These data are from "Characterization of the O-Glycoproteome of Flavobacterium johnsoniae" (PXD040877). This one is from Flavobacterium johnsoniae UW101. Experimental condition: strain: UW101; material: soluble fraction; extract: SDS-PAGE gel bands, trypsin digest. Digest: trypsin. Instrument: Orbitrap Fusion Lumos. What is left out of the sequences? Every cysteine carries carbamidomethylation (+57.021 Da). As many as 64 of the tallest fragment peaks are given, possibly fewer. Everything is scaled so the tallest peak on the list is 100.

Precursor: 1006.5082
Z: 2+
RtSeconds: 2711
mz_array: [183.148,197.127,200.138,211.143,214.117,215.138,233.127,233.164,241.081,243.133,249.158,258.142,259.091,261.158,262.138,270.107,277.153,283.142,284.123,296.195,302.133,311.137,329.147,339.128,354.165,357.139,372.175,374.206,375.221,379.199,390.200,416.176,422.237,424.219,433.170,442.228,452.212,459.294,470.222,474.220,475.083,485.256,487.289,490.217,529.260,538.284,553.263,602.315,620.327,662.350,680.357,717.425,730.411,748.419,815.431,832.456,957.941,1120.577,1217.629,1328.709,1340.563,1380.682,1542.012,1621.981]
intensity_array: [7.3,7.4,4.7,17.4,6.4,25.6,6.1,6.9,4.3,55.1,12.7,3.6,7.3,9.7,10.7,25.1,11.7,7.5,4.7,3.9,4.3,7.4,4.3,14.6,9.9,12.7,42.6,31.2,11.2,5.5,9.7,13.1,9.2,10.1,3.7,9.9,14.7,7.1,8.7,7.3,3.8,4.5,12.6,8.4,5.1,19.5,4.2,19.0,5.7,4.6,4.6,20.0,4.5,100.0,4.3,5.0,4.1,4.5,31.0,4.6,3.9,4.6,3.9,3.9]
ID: LEELFYPGDSIPLYLDK
Confidence: firm
Could also be: -
Chemical formula: C96H142N18O29
Share of listed intensity explained: 73%
Precursor neutral mass: 2011.002 Da
Annotation: 183.148 -> IP-28 internal, 211.143 -> IP internal, 215.138 -> a2, 233.164 -> LF-28 internal, 241.081 -> EE-18 internal, 243.133 -> b2, 249.158 -> LY-28 internal, 259.091 -> EE internal, 261.158 -> LF internal, 262.138 -> y2, 270.107 -> PGD internal, 277.153 -> LY internal, 283.142 -> FY-28 internal, 311.137 -> FY internal, 354.165 -> b3-18, 357.139 -> PGDS internal, 372.175 -> b3, 374.206 -> PLY internal, 375.221 -> y3, 390.200 -> ELF internal, 424.219 -> LFY internal, 433.170 -> YPGD internal, 470.222 -> PGDSI internal, 485.256 -> b4, 487.289 -> IPLY internal, 538.284 -> y4, 553.263 -> ELFY internal, 602.315 -> PLYLD internal, 730.411 -> y6-18, 748.419 -> y6, 1120.577 -> y10, 1217.629 -> y11, 1380.682 -> y12
Probable co-eluting peptide: DSVNIIGNGVVIDPVVFQK/2 at m/z 1007.05, with 302.133 -> b3, 416.176 -> b4, 422.237 -> y3, 529.260 -> b5, 717.425 -> y6